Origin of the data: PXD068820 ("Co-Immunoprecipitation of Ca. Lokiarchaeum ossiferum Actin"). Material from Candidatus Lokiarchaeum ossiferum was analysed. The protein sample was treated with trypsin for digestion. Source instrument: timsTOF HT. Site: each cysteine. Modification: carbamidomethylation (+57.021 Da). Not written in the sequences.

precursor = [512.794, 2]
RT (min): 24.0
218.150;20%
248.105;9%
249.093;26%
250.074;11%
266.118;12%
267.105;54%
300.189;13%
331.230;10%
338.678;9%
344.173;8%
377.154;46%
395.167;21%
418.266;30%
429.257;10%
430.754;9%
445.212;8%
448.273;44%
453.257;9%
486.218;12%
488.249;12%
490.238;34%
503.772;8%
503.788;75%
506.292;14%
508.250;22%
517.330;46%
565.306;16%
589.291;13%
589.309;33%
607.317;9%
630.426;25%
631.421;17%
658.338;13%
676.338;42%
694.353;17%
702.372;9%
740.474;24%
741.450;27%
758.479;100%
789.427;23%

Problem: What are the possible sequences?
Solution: EHQIVSIAK
Certainty: confident

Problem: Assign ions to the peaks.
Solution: 758.479 -> y7; 503.788 -> precursor-H2O++; 267.105 -> b2; 377.154 -> b3-H2O; 517.330 -> y5; 448.273 -> y8++; 676.338 -> b6-H2O; 490.238 -> b4-H2O; 589.309 -> b5-H2O; 418.266 -> y4; 741.450 -> y7-NH3; 630.426 -> y6; 740.474 -> y7-H2O; 789.427 -> b7-H2O; 508.250 -> b4; 395.167 -> b3; 218.150 -> y2; 694.353 -> b6; 300.189 -> internal-IVS; 331.230 -> y3; 338.678 -> b6-H2O++; 607.317 -> b5

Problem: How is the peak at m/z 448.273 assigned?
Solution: m/z 448.273, ion y8++, the last 8 residues (HQIVSIAK), charge 2+.

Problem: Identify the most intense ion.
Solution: mz=758.479; ion=y7; description=the last 7 residues (QIVSIAK), charge 1+

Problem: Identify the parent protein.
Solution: Acetate--CoA ligase [ADP-forming] I (NEF87_001703, A0ABY6HPG9), residues 118 to 126.